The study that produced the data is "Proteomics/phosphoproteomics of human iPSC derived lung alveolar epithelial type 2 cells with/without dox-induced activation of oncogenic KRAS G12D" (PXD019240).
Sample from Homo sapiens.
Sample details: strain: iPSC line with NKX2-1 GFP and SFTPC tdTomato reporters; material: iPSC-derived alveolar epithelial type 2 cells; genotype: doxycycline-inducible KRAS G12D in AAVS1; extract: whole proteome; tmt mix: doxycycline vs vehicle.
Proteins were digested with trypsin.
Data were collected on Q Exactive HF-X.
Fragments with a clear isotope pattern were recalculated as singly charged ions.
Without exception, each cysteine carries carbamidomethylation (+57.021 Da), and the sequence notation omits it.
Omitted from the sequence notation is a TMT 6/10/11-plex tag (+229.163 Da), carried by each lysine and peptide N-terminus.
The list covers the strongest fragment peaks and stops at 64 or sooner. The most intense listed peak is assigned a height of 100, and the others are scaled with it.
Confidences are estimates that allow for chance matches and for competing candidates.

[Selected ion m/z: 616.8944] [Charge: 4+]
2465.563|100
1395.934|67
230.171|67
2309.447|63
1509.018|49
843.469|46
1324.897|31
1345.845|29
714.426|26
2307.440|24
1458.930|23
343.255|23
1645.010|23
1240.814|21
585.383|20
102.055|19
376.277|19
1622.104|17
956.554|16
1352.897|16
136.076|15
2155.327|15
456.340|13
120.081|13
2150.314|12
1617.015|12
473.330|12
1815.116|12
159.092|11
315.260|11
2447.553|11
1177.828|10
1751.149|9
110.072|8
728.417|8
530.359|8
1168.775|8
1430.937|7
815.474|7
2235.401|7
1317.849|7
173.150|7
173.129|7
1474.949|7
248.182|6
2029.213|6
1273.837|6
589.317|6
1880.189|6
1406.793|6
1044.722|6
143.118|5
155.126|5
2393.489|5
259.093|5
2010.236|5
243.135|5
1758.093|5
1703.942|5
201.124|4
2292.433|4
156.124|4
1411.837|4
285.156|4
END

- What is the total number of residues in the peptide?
  A total of 13 residues.

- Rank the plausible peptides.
  LLEEEIIAFSKKK (confident)

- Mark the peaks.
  {"1395.93": "y6", "230.17": "whole tag", "1509.02": "y7", "843.47": "b5", "1324.90": "y5", "714.43": "b4", "343.26": "b1", "585.38": "b3", "102.06": "immonium E", "376.28": "y1", "1622.10": "y8", "956.55": "b6", "456.34": "b2", "120.08": "immonium F", "315.26": "a1", "1177.83": "y4", "1751.15": "y9", "815.47": "a5", "1880.19": "y10"}

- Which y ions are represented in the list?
  y1, y4, y5, y6, y7, y8, y9 and y10.